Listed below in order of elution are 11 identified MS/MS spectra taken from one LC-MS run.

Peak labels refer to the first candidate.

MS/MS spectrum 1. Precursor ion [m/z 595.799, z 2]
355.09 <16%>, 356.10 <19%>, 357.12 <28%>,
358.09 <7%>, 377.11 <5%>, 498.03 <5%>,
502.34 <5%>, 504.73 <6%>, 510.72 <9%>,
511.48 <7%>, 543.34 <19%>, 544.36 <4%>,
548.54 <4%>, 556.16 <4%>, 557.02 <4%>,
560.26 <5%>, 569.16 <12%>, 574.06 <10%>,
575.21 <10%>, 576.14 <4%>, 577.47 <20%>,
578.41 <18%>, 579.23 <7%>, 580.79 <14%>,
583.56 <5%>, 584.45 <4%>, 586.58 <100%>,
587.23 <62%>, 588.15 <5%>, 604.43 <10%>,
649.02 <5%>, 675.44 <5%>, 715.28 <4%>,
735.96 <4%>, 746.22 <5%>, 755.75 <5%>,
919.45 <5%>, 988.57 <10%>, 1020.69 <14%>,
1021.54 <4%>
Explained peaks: {"377.11": "y3", "510.72": "y10++", "586.58": "precursor-H2O++", "604.43": "y6", "675.44": "y7", "715.28": "b8", "919.45": "y9", "1020.69": "y10", "1021.54": "y10 isotope"}
First choice: VATEDAGAVETK - 99%

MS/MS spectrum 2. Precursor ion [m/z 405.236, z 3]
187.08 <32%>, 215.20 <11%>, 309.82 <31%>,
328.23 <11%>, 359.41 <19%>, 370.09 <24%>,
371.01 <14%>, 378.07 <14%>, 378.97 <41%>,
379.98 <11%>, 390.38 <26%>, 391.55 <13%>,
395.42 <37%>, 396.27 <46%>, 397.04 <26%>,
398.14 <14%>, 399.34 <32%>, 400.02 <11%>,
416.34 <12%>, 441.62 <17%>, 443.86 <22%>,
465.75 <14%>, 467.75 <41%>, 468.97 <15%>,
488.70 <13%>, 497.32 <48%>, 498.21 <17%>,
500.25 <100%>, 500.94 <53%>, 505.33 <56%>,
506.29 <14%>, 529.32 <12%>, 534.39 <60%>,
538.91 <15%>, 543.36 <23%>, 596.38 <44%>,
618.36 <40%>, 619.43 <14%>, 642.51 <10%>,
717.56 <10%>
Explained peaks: {"309.82": "y5++", "359.41": "y6++", "390.38": "y3", "399.34": "precursor-H2O+++", "497.32": "b4", "498.21": "b4 isotope", "505.33": "y4", "506.29": "y4 isotope", "534.39": "b9++", "538.91": "y9++", "596.38": "b5", "618.36": "y5", "619.43": "y5 isotope", "717.56": "y6"}
First choice: HFLVVLDKDK - 99%

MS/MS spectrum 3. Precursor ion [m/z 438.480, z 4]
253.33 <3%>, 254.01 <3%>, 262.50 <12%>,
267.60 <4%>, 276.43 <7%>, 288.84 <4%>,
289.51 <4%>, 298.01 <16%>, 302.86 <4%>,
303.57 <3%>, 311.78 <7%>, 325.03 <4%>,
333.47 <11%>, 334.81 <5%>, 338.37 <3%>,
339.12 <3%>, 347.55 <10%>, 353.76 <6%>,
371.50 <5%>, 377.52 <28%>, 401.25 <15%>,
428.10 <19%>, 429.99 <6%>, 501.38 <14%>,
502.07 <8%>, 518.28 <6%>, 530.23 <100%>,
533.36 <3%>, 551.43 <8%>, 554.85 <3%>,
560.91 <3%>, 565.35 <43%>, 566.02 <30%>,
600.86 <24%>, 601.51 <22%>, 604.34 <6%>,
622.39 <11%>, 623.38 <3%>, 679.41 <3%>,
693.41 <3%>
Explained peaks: {"377.52": "y11+++ or b11-H2O+++", "401.25": "y12+++", "428.10": "y8++", "501.38": "y9++", "530.23": "y10++", "533.36": "b5-H2O", "551.43": "b5", "565.35": "y11++", "600.86": "y12++", "622.39": "b6", "623.38": "b6 isotope", "693.41": "b7"}
First choice: AQHTLAAGFLHDGGSIR - 99%

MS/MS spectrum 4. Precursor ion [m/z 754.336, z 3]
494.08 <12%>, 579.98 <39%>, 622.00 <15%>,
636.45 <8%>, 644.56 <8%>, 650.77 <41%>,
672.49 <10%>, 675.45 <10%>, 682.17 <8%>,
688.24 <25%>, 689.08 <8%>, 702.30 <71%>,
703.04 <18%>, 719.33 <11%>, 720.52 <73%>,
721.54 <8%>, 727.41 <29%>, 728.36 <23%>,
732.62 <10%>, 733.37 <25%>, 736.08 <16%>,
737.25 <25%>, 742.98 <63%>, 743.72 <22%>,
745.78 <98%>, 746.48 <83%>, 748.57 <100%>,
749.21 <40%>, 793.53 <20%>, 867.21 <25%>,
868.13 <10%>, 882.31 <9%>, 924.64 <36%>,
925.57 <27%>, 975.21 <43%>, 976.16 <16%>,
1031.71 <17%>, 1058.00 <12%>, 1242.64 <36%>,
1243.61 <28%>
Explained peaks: {"579.98": "y11++", "636.45": "y12++", "650.77": "y18+++", "682.17": "y19-H2O+++", "688.24": "y19+++", "736.08": "y14++", "748.57": "precursor-H2O+++", "793.53": "y15++", "867.21": "y16++", "924.64": "y17++", "975.21": "y18++", "1031.71": "y19++", "1058.00": "y20-H2O++"}
First choice: QALTDM(ox)DQAIGDGDHGINMSR - 85%; else other - 15%

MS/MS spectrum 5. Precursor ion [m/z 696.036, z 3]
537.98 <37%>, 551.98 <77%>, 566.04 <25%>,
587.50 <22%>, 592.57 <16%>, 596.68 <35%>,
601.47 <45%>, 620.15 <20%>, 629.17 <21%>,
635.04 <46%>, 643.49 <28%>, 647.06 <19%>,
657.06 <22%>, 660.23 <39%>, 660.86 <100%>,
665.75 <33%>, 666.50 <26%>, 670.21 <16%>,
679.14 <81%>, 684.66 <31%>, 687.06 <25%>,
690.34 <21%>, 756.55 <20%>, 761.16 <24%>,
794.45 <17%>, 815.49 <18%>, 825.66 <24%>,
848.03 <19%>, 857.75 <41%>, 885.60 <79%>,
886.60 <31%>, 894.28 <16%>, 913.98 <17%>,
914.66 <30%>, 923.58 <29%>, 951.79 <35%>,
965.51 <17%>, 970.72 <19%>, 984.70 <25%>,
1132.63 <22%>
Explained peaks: {"551.98": "b10++", "592.57": "b11-H2O++", "596.68": "y16+++", "601.47": "b11++", "635.04": "y17+++", "643.49": "y6", "647.06": "y12++", "657.06": "b12-H2O++", "665.75": "b12++", "690.34": "precursor-H2O+++", "756.55": "y7", "761.16": "y14++", "794.45": "b7", "825.66": "y15++", "857.75": "b16++", "885.60": "y8", "886.60": "y8 isotope", "894.28": "y16++", "913.98": "b17++", "951.79": "y17++", "965.51": "b9", "970.72": "b18++", "984.70": "y9"}
First choice: AIDHEVEGNHVEIGVNLLK - 99%

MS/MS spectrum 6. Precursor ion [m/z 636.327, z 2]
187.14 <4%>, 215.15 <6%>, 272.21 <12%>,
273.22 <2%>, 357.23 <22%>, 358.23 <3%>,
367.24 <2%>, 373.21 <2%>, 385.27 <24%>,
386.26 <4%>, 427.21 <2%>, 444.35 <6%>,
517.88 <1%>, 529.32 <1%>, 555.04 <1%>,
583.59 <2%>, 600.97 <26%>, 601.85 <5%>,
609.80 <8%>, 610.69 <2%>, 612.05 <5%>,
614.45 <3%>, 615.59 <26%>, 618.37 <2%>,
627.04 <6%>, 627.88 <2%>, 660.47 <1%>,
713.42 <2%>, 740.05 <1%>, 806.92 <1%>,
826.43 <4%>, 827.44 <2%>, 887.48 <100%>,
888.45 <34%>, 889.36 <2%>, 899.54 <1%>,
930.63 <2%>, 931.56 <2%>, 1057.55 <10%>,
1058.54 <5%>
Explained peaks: {"187.14": "a2", "215.15": "b2", "272.21": "b3", "357.23": "a4", "385.27": "b4", "386.26": "b4 isotope", "444.35": "y7++", "887.48": "y7", "888.45": "y7 isotope", "1057.55": "y9", "1058.54": "y9 isotope"}
First choice: TLGIPEEDELR - 90%

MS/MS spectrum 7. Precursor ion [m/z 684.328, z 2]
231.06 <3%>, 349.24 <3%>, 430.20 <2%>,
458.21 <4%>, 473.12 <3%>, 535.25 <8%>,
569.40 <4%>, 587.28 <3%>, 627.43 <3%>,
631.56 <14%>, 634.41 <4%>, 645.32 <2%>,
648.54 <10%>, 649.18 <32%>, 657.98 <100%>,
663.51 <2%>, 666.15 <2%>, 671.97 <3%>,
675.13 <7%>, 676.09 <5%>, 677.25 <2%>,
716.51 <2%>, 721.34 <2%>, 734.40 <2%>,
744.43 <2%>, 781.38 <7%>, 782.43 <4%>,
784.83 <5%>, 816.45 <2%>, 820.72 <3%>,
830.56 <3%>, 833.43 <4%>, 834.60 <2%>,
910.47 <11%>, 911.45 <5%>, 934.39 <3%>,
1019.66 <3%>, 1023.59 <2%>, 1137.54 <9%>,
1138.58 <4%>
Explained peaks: {"231.06": "b2", "349.24": "y3", "430.20": "a4", "458.21": "b4", "535.25": "y4", "587.28": "b5", "634.41": "y5", "734.40": "b6", "781.38": "y6", "782.43": "y6 isotope", "816.45": "b7-NH3", "833.43": "b7", "834.60": "b7 isotope", "910.47": "y7", "911.45": "y7 isotope", "1023.59": "y8", "1137.54": "y9", "1138.58": "y9 isotope"}
First choice: TENIEFVWDSK - 99%

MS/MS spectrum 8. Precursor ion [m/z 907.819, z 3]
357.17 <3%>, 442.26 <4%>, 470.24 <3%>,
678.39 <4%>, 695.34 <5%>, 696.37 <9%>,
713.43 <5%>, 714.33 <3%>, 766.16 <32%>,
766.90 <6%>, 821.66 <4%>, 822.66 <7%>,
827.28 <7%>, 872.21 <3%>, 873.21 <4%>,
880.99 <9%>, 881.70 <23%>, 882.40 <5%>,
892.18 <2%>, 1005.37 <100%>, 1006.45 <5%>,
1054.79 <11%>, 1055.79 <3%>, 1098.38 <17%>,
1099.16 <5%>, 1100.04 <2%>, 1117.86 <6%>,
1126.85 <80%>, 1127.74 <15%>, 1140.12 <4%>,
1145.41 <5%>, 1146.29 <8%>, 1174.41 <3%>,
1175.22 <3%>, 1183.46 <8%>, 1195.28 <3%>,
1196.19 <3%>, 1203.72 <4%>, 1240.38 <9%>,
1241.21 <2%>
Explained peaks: {"357.17": "b3", "442.26": "a4", "470.24": "b4", "695.34": "b7-H2O", "696.37": "b7-NH3", "713.43": "b7", "714.33": "b7 isotope", "892.18": "y15++", "1005.37": "y17++", "1054.79": "y18++", "1098.38": "y19++", "1126.85": "y20++", "1183.46": "y21++", "1240.38": "y22++"}
First choice: LENIGSVPEALTLTHPEIIQDIYR - 90%

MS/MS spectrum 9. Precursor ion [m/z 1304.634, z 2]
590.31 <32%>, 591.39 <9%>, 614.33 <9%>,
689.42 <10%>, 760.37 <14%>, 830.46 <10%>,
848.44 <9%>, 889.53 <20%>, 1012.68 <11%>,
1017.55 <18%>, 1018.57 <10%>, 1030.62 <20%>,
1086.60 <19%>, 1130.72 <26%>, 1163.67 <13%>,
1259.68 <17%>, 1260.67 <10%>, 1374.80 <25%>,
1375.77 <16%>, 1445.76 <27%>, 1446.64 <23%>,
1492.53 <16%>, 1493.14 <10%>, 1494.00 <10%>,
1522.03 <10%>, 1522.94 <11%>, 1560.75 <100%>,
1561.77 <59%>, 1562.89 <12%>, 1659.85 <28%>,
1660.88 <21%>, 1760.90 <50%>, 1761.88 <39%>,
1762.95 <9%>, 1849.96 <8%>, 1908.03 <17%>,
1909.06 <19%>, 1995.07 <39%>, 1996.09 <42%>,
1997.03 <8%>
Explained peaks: {"590.31": "y5", "591.39": "y5 isotope", "614.33": "b6", "689.42": "y6", "760.37": "y7", "830.46": "b8-H2O", "848.44": "b8", "889.53": "y8", "1017.55": "y9", "1018.57": "y9 isotope", "1030.62": "b10-H2O", "1130.72": "y10", "1163.67": "b11", "1259.68": "y11", "1260.67": "y11 isotope", "1374.80": "y12", "1375.77": "y12 isotope", "1445.76": "y13", "1446.64": "y13 isotope", "1560.75": "y14", "1561.77": "y14 isotope", "1659.85": "y15", "1660.88": "y15 isotope", "1760.90": "y16", "1761.88": "y16 isotope", "1908.03": "y17", "1909.06": "y17 isotope", "1995.07": "y18", "1996.09": "y18 isotope"}
First choice: TAVNDISFTVDADELQEAVEVSQK - 99%

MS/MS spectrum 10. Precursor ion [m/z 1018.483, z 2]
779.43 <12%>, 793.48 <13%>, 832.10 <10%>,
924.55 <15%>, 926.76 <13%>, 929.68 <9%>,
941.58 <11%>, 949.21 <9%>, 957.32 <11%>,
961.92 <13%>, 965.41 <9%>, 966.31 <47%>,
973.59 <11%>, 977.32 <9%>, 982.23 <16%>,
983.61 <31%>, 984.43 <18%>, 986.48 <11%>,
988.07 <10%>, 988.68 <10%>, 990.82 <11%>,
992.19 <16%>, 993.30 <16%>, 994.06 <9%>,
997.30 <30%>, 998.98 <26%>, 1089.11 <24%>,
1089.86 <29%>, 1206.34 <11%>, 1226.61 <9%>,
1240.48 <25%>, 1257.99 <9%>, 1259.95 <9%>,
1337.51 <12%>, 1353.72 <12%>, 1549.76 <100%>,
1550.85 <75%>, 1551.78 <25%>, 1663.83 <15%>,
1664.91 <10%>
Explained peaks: {"779.43": "b8-NH3", "793.48": "y7", "832.10": "y14++", "1226.61": "b11-NH3", "1240.48": "y10", "1353.72": "y11", "1549.76": "y13", "1550.85": "y13 isotope", "1663.83": "b15", "1664.91": "b15 isotope"}
First choice: NAGMLPVLC(cam)TWGFTDPEK - 90%

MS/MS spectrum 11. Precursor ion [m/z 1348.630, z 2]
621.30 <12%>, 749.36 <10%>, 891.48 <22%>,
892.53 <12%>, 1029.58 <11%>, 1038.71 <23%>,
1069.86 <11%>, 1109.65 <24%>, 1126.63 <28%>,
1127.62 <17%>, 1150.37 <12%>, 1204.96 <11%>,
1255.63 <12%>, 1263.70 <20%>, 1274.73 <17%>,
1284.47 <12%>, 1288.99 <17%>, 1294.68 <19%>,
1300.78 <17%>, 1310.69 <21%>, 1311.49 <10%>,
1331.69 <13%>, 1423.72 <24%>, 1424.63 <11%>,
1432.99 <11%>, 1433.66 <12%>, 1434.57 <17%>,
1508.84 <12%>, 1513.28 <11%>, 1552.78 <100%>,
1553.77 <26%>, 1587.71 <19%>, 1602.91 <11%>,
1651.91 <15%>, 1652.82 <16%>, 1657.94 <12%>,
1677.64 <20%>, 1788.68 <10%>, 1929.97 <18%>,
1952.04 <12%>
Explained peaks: {"621.30": "y6", "749.36": "y7", "891.48": "y9", "892.53": "y9 isotope", "1038.71": "y10", "1109.65": "y11", "1126.63": "b11-H2O", "1127.62": "b11-H2O isotope", "1255.63": "b12-H2O", "1423.72": "y14", "1424.63": "y14 isotope", "1552.78": "y15", "1553.77": "y15 isotope", "1587.71": "b15", "1651.91": "y16", "1652.82": "y16 isotope", "1929.97": "b19-H2O"}
First choice: AGLTIDDMDLVEANEAFAAQSC(cam)AVGK - 90%

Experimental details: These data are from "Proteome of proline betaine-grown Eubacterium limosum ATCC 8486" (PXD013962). The sample derives from Eubacterium limosum. Sample details: strain: ATCC 8486; material: cells; medium: defined medium with 50 mM proline betaine; treatment: growth substrate proline betaine. Digest: trypsin. The measurements were made on Orbitrap Fusion. Fragment m/z values are accurate only to about 0.5.